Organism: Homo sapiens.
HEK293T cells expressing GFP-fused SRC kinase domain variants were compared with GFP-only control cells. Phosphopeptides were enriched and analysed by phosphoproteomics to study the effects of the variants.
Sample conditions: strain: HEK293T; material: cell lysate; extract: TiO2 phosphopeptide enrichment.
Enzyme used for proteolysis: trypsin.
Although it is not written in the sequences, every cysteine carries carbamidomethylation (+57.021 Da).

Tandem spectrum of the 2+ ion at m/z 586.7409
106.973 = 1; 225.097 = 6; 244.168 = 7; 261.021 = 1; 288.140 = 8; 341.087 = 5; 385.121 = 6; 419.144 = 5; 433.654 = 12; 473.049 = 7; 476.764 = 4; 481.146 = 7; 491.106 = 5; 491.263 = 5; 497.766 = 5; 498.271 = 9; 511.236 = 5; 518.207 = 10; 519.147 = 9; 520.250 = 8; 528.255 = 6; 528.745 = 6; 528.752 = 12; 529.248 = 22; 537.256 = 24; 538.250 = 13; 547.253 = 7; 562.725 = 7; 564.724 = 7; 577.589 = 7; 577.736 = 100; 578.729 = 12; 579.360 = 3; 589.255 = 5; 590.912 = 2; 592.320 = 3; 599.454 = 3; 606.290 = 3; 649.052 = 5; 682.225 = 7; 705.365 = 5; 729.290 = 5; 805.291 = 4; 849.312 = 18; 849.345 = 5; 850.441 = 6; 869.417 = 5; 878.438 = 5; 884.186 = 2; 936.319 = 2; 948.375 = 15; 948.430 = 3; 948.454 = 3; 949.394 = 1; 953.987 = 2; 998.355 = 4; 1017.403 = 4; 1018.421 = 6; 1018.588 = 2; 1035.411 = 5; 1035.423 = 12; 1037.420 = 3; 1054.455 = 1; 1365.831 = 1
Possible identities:
#1 HSVY[Phospho]DTTNR [99%]
Matched intensity: 39% | From protein: Dystonin (DST, Q03001) | Taxon: Homo sapiens
Assigned peaks:
  491.263 y4
  606.290 y5
  849.312 y6
  948.375 y7
  1035.411 y8
  518.207 y8++
  225.097 b2
  682.225 b5
  998.355 b8
  589.255 y5-NH3
  1017.403 y8-H2O
  433.654 b7-H2O++
  577.736 prec-H2O++